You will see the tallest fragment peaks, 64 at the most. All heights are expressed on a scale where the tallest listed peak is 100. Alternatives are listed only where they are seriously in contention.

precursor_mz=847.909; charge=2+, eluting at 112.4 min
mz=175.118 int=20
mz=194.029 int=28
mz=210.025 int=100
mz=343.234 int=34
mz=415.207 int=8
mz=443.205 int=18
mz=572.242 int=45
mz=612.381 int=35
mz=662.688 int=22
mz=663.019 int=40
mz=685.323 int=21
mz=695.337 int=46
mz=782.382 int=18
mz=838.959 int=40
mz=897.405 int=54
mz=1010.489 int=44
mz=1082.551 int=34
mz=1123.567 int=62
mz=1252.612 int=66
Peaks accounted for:
m/z 175.118: y1
m/z 782.382: y7
m/z 897.405: y8
m/z 1010.489: y9
m/z 1123.567: y10
m/z 1252.612: y11
m/z 695.337: y12(2+)
m/z 443.205: b4
m/z 572.242: b5
m/z 685.323: b6
m/z 415.207: a4
Best candidate: AAYHELIDAYGQSTR [0.99]
PTMs: none | Chemical formula: C74H111N21O25 | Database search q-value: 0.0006 | From protein: Hydrolase (PP_1126, Q88NS8) | Taxon: Pseudomonas putida

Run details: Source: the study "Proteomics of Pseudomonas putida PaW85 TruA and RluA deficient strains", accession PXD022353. This sample is of Pseudomonas putida KT2440 origin. Sample details: strain: PaW85 (KT2440 isogenic); material: whole cells; genotype: rluA deletion; medium: M9 glucose + casamino acids; time: mid-log phase. The enzyme used for digestion was trypsin. Acquired on LTQ Orbitrap XL.